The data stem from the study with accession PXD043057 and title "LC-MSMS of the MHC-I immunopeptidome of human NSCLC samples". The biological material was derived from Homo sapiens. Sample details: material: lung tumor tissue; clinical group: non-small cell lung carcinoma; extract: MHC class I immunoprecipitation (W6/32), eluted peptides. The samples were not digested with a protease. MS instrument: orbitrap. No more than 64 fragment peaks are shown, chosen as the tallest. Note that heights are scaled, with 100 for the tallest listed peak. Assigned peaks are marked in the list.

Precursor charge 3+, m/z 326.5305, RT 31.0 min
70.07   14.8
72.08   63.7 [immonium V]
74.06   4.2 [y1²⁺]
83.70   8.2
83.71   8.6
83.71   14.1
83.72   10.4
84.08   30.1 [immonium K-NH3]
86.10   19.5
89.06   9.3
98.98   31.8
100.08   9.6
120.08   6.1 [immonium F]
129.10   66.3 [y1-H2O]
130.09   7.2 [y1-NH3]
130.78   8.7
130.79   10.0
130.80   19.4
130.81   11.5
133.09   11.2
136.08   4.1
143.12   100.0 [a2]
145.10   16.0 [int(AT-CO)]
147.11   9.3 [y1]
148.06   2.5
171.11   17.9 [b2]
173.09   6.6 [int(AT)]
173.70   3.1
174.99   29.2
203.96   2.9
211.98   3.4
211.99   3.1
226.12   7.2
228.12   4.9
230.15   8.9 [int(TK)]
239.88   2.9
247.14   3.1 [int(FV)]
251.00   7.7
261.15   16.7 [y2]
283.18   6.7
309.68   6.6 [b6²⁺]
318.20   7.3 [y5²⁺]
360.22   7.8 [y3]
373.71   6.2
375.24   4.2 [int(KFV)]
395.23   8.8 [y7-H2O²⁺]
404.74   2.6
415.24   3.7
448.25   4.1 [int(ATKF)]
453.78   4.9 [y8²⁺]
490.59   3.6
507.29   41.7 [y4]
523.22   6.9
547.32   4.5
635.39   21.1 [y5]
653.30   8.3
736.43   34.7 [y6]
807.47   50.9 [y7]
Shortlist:
  AVATKFVNK (near certain)
Modified residues: none
Share of listed intensity explained: 65%
Organism: Homo sapiens
Order not shown by the fragments: none